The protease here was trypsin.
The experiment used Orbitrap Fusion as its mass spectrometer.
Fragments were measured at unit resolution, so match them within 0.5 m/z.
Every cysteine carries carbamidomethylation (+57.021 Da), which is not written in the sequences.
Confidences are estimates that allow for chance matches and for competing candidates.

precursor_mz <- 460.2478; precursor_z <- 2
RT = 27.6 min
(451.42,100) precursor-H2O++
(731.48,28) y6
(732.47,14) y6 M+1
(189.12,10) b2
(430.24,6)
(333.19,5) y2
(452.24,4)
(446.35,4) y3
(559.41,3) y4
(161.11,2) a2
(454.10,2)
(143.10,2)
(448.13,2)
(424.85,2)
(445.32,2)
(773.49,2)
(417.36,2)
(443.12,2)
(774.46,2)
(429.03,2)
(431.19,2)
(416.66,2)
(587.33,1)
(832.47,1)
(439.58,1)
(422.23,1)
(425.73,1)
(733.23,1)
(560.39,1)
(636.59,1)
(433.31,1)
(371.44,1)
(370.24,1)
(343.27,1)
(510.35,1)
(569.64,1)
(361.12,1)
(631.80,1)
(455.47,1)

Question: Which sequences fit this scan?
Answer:
- STGDILWK | 99%

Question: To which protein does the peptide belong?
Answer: Aryl-sulfate sulfotransferase (B2M23_02440, A0AAC9QRS9), residues 370 to 377 (not unique: other genes encoding it, 1).